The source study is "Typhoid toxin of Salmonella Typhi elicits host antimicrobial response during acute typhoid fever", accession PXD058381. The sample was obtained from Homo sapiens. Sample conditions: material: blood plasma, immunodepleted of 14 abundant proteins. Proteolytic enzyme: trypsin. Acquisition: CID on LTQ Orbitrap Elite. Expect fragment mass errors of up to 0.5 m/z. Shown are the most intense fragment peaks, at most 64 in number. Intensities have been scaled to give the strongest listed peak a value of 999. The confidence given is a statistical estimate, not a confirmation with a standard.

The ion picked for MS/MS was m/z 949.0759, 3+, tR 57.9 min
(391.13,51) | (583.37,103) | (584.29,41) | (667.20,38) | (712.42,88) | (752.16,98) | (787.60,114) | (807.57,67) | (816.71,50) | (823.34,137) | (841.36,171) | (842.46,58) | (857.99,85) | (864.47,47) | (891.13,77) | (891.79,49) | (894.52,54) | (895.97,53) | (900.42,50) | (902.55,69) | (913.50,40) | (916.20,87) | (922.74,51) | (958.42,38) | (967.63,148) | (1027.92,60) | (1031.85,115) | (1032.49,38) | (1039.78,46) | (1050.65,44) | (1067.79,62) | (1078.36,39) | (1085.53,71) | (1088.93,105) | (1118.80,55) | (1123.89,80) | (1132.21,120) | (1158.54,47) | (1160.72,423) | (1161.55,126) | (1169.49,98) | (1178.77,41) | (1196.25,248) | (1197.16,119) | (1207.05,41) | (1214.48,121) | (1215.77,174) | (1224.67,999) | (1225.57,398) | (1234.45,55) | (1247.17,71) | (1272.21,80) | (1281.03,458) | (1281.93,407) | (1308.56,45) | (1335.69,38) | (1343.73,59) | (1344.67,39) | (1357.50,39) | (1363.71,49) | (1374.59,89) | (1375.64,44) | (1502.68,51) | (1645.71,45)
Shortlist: {"(fo)-KQLGAGSIEEC(cam)AAKC(cam)EEDEEFTC(cam)R": "more likely than not"}
Interpreted peaks:
- y21^2+, 1224.67
- y22^2+, 1281.03
- y19^2+, 1160.72
- y20^2+, 1196.25
- y21-18^2+, 1215.77
- y6, 841.36
- y15^2+, 967.63
- y9, 1214.48
- y18^2+ or b20^2+, 1132.21
- y16^2+, 1031.85
- y12^2+, 787.60
- y17^2+, 1088.93
- y4 or b6, 583.37
- y11^2+, 752.16
- y10, 1374.59
- y5, 712.42
- y22-18^2+, 1272.21
- b22-18^2+, 1247.17
- y8, 1085.53
- b15-18^2+, 807.57
- b19^2+, 1067.79
- b13, 1343.73
- y6 isotope, 842.46
- y11, 1502.68
- y10 isotope, 1375.64
- y10-17, 1357.50
- b13 isotope, 1344.67
- y15-18^2+, 958.42